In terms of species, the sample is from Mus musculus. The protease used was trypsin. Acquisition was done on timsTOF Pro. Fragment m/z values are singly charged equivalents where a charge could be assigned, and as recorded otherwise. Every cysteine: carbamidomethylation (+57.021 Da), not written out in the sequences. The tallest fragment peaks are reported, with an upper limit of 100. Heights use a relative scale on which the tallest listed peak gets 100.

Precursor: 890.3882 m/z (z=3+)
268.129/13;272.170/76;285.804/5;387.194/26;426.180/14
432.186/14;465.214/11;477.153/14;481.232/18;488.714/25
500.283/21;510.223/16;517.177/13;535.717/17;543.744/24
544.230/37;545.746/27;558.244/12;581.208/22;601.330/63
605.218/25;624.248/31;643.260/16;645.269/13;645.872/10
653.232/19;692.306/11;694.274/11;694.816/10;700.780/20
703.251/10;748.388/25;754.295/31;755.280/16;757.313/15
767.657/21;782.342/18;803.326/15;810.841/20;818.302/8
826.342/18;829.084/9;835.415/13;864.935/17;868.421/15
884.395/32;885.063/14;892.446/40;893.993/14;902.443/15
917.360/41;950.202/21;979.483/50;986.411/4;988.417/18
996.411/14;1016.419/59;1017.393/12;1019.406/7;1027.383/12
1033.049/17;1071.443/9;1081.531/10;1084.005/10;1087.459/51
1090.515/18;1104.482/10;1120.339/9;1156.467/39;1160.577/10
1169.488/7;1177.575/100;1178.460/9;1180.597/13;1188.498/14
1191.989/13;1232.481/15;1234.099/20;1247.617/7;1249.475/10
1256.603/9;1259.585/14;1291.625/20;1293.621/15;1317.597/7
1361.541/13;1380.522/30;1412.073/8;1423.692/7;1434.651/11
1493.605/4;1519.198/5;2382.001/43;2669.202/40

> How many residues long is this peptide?
It contains 23 residues.

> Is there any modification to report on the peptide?
Modifications to report: none.

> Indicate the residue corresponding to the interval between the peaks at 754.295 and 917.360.
Taking the difference yields 163.065, in agreement with tyrosine (Y), residue mass 163.063.

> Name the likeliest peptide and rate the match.
DVHNCQYVACMNPTSGSFTIDPR
Assignment confidence: 0.99

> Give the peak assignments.
| m/z | ion |
|---|---|
| 272.170 | y2 |
| 387.194 | y3 |
| 477.153 | internal-ACMN |
| 481.232 | y9-H2O++ |
| 500.283 | y4 |
| 535.717 | b9-NH3++ |
| 544.230 | b9++ |
| 601.330 | y5 |
| 624.248 | b10++ |
| 748.388 | y6 |
| 754.295 | b6 |
| 835.415 | y7 |
| 884.395 | parent-H2O+++ |
| 892.446 | y8 |
| 917.360 | b7 |
| 979.483 | y9 |
| 1016.419 | b8 |
| 1087.459 | b9 |
| 1160.577 | y11-NH3 |
| 1177.575 | y11 |
| 1291.625 | y12 |

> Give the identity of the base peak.
The peak at m/z 1177.575 belongs to y11, i.e. the last 11 residues (PTSGSFTIDPR), charge 1+.

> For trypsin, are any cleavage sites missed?
Zero missed sites.